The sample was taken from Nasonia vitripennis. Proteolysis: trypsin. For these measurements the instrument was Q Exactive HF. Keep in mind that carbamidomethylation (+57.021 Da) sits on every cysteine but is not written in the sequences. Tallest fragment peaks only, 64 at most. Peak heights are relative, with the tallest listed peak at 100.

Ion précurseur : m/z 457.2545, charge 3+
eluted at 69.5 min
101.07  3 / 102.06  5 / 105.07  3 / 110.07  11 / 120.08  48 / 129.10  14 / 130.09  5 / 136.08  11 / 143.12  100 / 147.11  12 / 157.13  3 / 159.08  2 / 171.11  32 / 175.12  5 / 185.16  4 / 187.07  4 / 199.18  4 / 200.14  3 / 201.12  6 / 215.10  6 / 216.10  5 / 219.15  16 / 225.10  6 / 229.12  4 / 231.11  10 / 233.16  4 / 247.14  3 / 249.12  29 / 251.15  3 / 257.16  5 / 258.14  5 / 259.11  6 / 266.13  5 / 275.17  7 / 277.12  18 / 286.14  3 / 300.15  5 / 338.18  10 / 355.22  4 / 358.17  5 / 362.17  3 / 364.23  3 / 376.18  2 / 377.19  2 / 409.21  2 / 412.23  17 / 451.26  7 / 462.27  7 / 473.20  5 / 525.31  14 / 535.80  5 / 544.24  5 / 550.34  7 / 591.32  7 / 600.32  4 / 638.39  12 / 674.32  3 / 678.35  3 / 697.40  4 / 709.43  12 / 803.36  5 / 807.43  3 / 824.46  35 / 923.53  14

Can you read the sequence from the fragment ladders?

Converting the precursor at m/z 457.2545 (3+) to neutral mass gives 1368.742 Da.

The y ions, taken from the C-terminus, build up from water plus a proton (19.018):
y1 147.11: +128.09 = K
y2 275.17: +128.06 = Q
y3 412.23: +137.06 = H
y4 525.31: +113.08 = L/I
y5 638.39: +113.08 = L/I
y6 709.43: +71.04 = A
y7 824.46: +115.03 = D
y8 923.53: +99.07 = V
Step from the final y ion to the whole peptide (MH+): 446.22 = an open gap

Reading the b ions from the N-terminus, with a proton (1.007) as the start:
b2 171.11: +170.10 = tentatively A + V, or G + L/I, order unknown
b3 300.15: +129.04 = E

The complement of y 923.53 lies 147.08 from b 300.15: F

Combined: (170.10 Da)EFVDALLHQK. These steps give only the mass of each gap. Mass does not tell L from I, so L stands for either.

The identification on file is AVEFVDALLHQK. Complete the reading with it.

- AV: calculated 170.106, observed 170.10
The whole peptide comes to 1368.740 Da, against 1368.742 measured.

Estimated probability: 99%
Peak identities: y1 = 147.11, y2 = 275.17, y3 = 412.23, y4 = 525.31, y5 = 638.39, y6 = 709.43, y6^2 = 355.22, y7 = 824.46, y8 = 923.53, y8^2 = 462.27, y9^2 = 535.80, y10^2 = 600.32, b2 = 171.11, b3 = 300.15, y1-H2O = 129.10, y1-NH3 = 130.09, y2-H2O = 257.16, y2-NH3 = 258.14, y7-NH3 = 807.43, y10-H2O^2 = 591.32, a2 = 143.12, int(DA-CO) = 159.08, int(DA) = 187.07, int(VE-CO) = 201.12, int(VD) = 215.10, int(FV-CO) = 219.15, int(VE) = 229.12, int(FV) = 247.14, int(EF-CO) = 249.12, int(LH) = 251.15, int(EF-H2O) = 259.11, int(HQ) = 266.13, int(EF) = 277.12, int(VDA) = 286.14, int(VEF-H2O) = 358.17, int(FVD) = 362.17, int(LLH) = 364.23, int(VEF) = 376.18, immonium Q = 101.07, immonium E = 102.06, immonium H = 110.07, immonium F = 120.08